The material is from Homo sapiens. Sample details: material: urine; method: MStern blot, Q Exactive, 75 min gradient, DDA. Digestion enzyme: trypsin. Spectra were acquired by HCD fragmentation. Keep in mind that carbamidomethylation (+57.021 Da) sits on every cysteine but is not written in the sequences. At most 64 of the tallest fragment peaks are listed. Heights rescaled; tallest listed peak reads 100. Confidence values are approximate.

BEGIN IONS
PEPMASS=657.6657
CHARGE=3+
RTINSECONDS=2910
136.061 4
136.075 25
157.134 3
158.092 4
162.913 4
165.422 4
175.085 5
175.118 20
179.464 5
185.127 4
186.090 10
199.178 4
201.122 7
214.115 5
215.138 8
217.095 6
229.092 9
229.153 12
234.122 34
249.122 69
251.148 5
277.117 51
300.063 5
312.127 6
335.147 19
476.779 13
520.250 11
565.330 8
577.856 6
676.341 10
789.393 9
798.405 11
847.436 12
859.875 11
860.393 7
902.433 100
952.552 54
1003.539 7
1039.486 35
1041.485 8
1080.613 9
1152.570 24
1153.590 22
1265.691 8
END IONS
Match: FEVNNTILHPEIVECR isolated at M+1 (strong, 90%)
Mods: only the fixed ones; Formula: C86H136N24O27S; Cleavages seen: 7 of 15; Protein match: Xaa-Pro dipeptidase (PEPD, P12955); Position in protein: 169-184; Precursor neutral mass: 1969.975 Da (M+1 peak); Order not shown by the fragments: F1-E2, V3-I7, P10-E11, I12-E14
Fragment ions: 158.092 = y1-NH3 | 175.118 = y1 | 214.115 = int. VN | 215.138 = int. TI | 229.092 = int. NN | 249.122 = a2 | 251.148 = int. LH | 277.117 = b2 | 335.147 = y2 | 520.250 = y8^2 | 676.341 = y5 | 789.393 = y13-NH3^2 | 847.436 = y14^2 | 902.433 = y7 | 1039.486 = y8 | 1152.570 = y9